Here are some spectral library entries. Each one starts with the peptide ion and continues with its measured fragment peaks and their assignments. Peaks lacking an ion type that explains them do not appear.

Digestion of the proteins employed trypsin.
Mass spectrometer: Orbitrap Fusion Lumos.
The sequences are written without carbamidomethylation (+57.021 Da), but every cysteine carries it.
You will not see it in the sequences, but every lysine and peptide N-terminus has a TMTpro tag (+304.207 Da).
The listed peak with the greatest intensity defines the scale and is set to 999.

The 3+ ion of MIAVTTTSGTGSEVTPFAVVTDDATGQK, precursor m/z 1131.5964
120.080 35 imm(F)
201.123 79 VT internal
217.082 44 SE internal
217.133 145 PF-CO internal
245.128 237 PF internal
305.214 84 intact tag
316.165 579 PFA internal
346.175 79 TPF internal
360.225 62 y4-H2O^2+
415.233 359 PFAV internal
417.214 146 TPFA internal
436.255 300 b1
451.319 720 y1
514.300 130 PFAVV internal
549.338 360 b2
579.378 217 y2
615.348 92 PFAVVT internal
620.375 585 b3
636.399 777 y3
719.443 999 b4
737.446 571 y4
808.484 396 y5
820.493 493 b5
903.527 218 b6-H2O
921.537 304 b6
923.511 328 y6
1004.575 241 b7-H2O
1020.527 48 y7-H2O
1022.588 262 b7
1038.537 364 y7
1091.610 172 b8-H2O
1109.617 159 b8
1121.574 66 y8-H2O
1122.572 72 y8-H2O isotope
1139.584 700 y8
1148.632 72 b9-H2O
1166.638 108 b9
1220.643 64 y9-H2O
1238.653 523 y9
1267.687 156 b10
1306.698 36 b11-H2O
1320.706 34 y10-NH3
1324.707 84 b11
1337.722 214 y10
1408.759 96 y11
1409.763 106 y11 isotope
1411.743 83 b12
1522.769 47 b13-H2O
1523.774 59 b13-H2O isotope
1540.781 138 b13
1541.783 185 b13 isotope
1555.831 29 y12
1556.830 32 y12 isotope
1634.864 43 y13-H2O
1635.869 67 y13-H2O isotope
1639.853 128 b14
1640.855 185 b14 isotope
1652.880 341 y13
1653.882 467 y13 isotope
1722.877 37 b15-H2O
1723.895 69 b15-H2O isotope
1740.899 133 b15
1741.900 212 b15 isotope
1753.927 71 y14
1754.930 113 y14 isotope
Confidence: confident, 99%

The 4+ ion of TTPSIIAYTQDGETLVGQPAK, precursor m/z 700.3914
136.075 73 imm(Y)
186.087 25 GQ internal
215.139 19 TL internal
230.113 23 TQ internal
244.092 20 QD internal
261.682 25 y2^2+
265.117 21 YT internal
270.108 15 GET-H2O internal
285.155 28 VGQ internal
288.118 16 GET internal
305.214 26 intact tag
310.208 287 y3^2+
345.140 42 TQD internal
406.261 40 b1
451.319 334 y1
507.309 181 b2
508.203 20 YTQD internal
522.356 233 y2
619.408 999 y3
673.383 259 b4-H2O
691.393 328 b4
730.442 41 y4-NH3
747.466 23 y4
776.481 86 a5
786.466 72 b5-H2O
787.463 82 y5-NH3
804.479 902 b5
903.556 56 y6
917.560 207 b6
988.597 222 b7
1016.635 14 y7
1117.687 15 y8
1123.661 11 a8
1151.661 74 b8
1252.711 26 b9
Confidence: fairly confident, 90%
Not ruled out: TTPSIIAYTQDGETLGVQPAK, doubtful, 10%